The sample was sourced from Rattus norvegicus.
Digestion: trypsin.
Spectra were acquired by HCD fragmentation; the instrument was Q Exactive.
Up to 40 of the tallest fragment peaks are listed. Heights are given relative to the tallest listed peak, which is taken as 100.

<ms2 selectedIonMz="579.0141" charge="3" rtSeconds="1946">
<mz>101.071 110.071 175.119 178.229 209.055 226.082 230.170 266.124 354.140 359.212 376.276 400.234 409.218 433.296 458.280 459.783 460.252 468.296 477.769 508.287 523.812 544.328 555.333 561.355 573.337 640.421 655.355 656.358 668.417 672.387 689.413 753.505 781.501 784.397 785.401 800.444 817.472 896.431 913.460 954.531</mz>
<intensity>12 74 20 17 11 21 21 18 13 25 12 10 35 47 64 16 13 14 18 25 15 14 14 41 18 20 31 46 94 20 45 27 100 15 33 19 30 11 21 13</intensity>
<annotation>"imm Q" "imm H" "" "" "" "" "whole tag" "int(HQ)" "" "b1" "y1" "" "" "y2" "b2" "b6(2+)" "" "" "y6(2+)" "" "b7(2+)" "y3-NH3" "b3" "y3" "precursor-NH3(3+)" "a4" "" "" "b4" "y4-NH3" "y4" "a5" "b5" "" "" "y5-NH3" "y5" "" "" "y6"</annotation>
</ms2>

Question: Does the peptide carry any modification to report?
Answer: Yes. To be listed: a TMT 6/10/11-plex tag on the N-terminus and a TMT 6/10/11-plex tag on K11.

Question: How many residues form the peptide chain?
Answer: Length: 11 residues.

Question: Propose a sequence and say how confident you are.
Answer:
- (tmt)-EVPLIHQQQGK(tmt) (99%)

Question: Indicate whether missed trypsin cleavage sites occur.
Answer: No site was missed.